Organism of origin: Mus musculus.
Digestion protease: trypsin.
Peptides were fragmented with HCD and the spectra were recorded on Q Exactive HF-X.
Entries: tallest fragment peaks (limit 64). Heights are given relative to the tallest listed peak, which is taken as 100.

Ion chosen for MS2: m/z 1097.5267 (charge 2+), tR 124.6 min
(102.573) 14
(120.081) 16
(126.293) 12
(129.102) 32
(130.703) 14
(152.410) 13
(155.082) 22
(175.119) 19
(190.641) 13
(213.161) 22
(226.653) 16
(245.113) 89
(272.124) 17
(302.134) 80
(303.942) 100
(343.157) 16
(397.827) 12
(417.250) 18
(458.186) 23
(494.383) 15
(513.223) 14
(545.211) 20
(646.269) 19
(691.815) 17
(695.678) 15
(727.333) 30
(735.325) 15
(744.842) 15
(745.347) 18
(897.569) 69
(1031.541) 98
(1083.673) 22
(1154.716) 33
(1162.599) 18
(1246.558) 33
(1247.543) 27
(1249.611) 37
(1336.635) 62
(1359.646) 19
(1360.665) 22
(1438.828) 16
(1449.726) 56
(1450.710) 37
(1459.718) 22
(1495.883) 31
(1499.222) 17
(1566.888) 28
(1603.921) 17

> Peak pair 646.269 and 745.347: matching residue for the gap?
The match is valine (V): gap 99.078, residue mass 99.068.

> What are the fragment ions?
y1 (175.12), y3 (417.25), y8 (1031.54), y9 (1162.60), y10 (1249.61), y11 (1336.64), y12 (1449.73), b3 (272.12), b4 (343.16), b5 (458.19), b6 (545.21), b7 (646.27), b8 (745.35), b8-H2O (727.33)

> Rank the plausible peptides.
1) DGVADSTVLSSMPC(cam)LLMELR: 0.90

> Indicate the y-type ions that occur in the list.
y1, y3, y8, y9, y10, y11 and y12.

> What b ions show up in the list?
b3, b4, b5, b6, b7 and b8.